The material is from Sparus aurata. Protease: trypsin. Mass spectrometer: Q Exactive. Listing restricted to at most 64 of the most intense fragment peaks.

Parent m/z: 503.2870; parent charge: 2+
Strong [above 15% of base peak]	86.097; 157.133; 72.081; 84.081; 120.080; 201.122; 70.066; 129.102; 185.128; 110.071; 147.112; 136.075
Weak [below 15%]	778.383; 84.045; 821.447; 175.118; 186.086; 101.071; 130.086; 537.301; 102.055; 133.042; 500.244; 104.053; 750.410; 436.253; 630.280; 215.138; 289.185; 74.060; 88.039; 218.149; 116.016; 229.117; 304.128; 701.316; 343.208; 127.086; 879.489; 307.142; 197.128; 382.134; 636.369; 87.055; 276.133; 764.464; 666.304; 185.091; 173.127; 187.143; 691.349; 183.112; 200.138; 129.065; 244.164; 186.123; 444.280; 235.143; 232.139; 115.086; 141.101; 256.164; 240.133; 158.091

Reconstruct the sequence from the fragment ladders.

With a charge of 2+, the precursor at m/z 503.2870 amounts to 1004.559 Da as a neutral molecule.

y-ion ladder, read starting at the C-terminus, from H2O plus a proton (19.018):
y1 147.112: +128.094 = K
y2 218.149: +71.037 = A
y3 289.185: +71.036 = A
y4 436.253: +147.068 = F
y5 537.301: +101.048 = T
y6 636.369: +99.068 = V
y7 750.410: +114.041 = N
y8 821.447: +71.037 = A
Whole peptide (MH+) minus the last y ion: 184.12 = maybe A + L/I; order not shown

Stepping through the b ions from the N-terminus, beginning from a proton (1.007):
b2 185.128: +184.121 = maybe A + L/I; order not shown
b3 256.164: +71.036 = A

Reading, N- to C-terminus: [gap 184.121]ANVTFAAK (unresolved stretches are given as masses).

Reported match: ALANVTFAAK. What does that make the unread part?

184.121 = AL (calculated 184.121)
Peptide mass: 1004.565 Da (calculated).

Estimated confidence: 0.90
Interpreted peaks: 147.11: y1 | 218.15: y2 | 289.19: y3 | 436.25: y4 | 537.30: y5 | 636.37: y6 | 750.41: y7 | 821.45: y8 | 185.13: b2 | 256.16: b3 | 129.10: y1-H2O | 130.09: y1-NH3 | 200.14: y2-H2O | 201.12: y2-NH3 | 157.13: a2 | 158.09: int(AN-CO) | 186.09: int(AN) | 72.08: Imm-V | 74.06: Imm-T | 84.08: Imm-K-NH3 | 86.10: Imm-L/I | 87.06: Imm-N | 120.08: Imm-F